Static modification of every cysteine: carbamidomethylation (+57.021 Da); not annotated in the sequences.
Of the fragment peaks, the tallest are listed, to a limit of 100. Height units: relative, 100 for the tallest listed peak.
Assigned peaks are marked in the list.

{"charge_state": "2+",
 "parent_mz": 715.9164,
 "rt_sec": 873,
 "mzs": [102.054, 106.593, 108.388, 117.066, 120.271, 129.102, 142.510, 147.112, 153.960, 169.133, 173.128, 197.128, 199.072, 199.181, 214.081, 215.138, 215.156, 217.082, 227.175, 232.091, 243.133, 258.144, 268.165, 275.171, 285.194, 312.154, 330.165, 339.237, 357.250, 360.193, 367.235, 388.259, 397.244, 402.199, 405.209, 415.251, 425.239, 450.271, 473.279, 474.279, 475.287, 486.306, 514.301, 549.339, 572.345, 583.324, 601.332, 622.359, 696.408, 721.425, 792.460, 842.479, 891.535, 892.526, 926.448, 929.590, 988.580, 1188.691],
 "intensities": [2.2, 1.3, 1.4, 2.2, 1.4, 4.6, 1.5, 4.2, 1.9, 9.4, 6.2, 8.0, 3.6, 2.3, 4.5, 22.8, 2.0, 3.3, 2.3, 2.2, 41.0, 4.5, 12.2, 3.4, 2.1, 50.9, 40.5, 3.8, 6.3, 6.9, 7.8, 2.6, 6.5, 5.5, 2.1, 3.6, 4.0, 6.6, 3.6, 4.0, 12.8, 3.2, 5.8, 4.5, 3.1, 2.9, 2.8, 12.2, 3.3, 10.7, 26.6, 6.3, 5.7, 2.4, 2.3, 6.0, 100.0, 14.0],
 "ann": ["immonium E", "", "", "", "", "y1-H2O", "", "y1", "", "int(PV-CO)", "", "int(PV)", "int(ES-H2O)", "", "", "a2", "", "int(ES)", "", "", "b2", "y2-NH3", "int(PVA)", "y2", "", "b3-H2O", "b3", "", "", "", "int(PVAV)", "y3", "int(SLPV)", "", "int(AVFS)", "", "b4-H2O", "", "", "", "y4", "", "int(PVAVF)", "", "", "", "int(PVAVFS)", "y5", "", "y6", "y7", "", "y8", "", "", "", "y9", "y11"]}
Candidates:
- LESLPVAVFSLQK - 99%
Modified residues: none | Calculated mass: 1429.8181 Da | Share of listed intensity explained: 80% | Backbone bonds with an ion: 11 of 12 | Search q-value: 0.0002 | Measured neutral mass: 1429.818 Da | Order not fixed by the main ion series: L1-E2

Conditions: The protease here was trypsin. Source instrument: Orbitrap Fusion Lumos.